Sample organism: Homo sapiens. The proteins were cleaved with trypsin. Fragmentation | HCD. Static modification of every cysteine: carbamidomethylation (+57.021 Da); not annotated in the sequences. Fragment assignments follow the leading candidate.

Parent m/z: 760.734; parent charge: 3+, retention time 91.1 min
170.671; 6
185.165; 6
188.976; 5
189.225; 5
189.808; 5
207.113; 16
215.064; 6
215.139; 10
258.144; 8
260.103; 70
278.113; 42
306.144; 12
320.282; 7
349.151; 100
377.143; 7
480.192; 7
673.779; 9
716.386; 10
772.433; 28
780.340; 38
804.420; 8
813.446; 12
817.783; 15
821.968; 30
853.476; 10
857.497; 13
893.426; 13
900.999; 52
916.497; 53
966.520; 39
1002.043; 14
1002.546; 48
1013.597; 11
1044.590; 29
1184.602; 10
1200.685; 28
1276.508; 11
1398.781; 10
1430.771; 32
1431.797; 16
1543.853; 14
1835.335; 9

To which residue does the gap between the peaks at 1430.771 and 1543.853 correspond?
A residue mass of 113.084, that of leucine or isoleucine (L/I), matches the observed gap of 113.082.

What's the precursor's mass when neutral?
With 1.00728 as the proton mass, (m/z − 1.00728) × 3 = 2279.180 Da.

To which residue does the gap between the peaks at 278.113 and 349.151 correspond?
It works out to 71.038, which fits alanine (A) (residue mass 71.037).

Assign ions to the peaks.
y8	916.497
y9 +K	1044.590
y11 +GV	1200.685
y13 +TE	1430.771
y14 +I	1543.853
y14++	772.433
y15++ +V	821.968
y17++ +SA	900.999
y18++ +M	966.520
y19++ +A	1002.043
b2 +[+43.0058]-SF	278.113
b3 +A	349.151
b4 +M	480.192
y2-H2O	258.144
y15-NH3++	813.446
b2-H2O	260.103
internal IT	215.139

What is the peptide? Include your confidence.
[+43.0058]-SFAMSAVITEGVKPTLSELEK
Certainty: 99%
Not ruled out: -

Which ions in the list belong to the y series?
y8, y9, y11, y13, y14, y15, y17, y18 and y19.

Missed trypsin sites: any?
Count: 0.